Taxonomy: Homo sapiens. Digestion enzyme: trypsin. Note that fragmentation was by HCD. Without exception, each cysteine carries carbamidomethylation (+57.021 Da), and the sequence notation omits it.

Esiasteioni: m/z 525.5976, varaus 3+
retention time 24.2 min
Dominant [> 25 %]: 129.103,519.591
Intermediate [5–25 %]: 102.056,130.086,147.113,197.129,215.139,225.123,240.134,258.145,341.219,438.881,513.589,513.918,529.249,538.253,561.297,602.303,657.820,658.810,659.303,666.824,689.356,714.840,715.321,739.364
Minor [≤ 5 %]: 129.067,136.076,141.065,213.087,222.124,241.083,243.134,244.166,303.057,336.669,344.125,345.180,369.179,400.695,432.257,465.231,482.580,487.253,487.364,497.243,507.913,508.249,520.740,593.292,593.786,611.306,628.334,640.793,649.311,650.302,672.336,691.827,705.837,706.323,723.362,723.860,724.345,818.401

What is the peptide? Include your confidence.
ELEKEQEQEREK
Assignment confidence: 99%

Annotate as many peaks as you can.
| m/z | ion |
|---|---|
| 102.06 | a1+ |
| 129.10 | y1-H2O+ |
| 130.09 | y1-NH3+ |
| 147.11 | y1+ |
| 215.14 | a2+ |
| 225.12 | b2-H2O+ |
| 243.13 | b2+ |
| 258.15 | y2-H2O+ |
| 336.67 | y5-NH3++ |
| 345.18 | y5++ |
| 400.70 | y6-H2O++ |
| 432.26 | y3+ |
| 482.58 | y11+++ |
| 519.59 | p-H2O+++ |
| 529.25 | y8-H2O++ |
| 538.25 | y8++ |
| 561.30 | y4+ |
| 593.29 | y9-H2O++ |
| 593.79 | y9-NH3++ |
| 602.30 | y9++ |
| 611.31 | b5-H2O+ |
| 650.30 | b10++ |
| 657.82 | y10-H2O++ |
| 666.82 | y10++ |
| 672.34 | y5-NH3+ |
| 689.36 | y5+ |
| 705.84 | b11-H2O++ |
| 706.32 | b11-NH3++ |
| 714.84 | b11++ |
| 723.36 | y11++ |
| 723.86 | y11++ 13C |
| 739.36 | b6-H2O+ |
| 818.40 | y6+ |